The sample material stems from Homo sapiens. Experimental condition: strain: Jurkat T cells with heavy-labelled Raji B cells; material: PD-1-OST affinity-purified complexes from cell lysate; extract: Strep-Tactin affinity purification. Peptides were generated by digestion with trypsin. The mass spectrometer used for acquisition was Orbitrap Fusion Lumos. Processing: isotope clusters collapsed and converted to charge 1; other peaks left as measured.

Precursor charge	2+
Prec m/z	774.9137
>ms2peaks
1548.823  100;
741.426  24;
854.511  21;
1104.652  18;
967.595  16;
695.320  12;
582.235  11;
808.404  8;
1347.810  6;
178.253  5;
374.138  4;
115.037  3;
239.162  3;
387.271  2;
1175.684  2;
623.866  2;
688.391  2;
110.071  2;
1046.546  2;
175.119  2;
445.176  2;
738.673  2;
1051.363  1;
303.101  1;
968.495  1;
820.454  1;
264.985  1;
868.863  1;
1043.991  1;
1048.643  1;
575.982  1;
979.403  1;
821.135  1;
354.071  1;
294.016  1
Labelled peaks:
175.119 y1 +R
387.271 y3 +VL
741.426 y7
854.511 y8 +L
967.595 y9 +L
1104.652 y10 +H
1175.684 y11 +A
623.866 y12(2+) +A
688.391 y13(2+) +E
303.101 b2 +[+42.0106]-ME
374.138 b3 +A
445.176 b4 +A
582.235 b5 +H
695.320 b6 +L
808.404 b7 +L
1548.823 prec
110.071 immonium H
Peptide: [+42.0106]-MEAAHLLPAADVLR
Confidence in the match: secure
Theoretical neutral mass: 1547.8130 Da; Explained intensity: 87%; Backbone bonds with an ion: 9 of 13; Neutral mass: 1547.813 Da; Order taken from the database: P8-D11, V12-L13